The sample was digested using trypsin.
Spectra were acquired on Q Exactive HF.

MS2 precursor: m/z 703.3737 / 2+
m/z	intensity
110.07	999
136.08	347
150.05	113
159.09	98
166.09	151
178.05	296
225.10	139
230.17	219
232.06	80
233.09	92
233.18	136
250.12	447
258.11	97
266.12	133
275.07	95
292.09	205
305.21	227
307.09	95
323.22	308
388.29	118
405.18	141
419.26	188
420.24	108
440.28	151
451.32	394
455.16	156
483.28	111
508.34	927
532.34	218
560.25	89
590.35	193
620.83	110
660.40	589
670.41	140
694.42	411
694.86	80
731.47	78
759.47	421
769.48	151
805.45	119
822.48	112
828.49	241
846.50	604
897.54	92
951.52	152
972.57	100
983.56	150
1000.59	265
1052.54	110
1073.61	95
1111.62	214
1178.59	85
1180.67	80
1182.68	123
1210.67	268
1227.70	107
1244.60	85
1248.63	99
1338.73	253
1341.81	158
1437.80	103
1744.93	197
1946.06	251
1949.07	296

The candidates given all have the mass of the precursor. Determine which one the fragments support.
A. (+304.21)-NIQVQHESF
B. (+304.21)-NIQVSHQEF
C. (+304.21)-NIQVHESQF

Answer: B

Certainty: high, 99%
What each peak is:
166.09  y1
560.25  y4
419.26  b1
532.34  b2
660.40  b3
759.47  b4
846.50  b5
983.56  b6
1111.62  b7
620.83  b8++
405.18  y3-H2O
828.49  b5-H2O
483.28  b6-H2O++
731.47  a4
694.86  precursor-NH3++
110.07  Imm-H
305.21  whole tag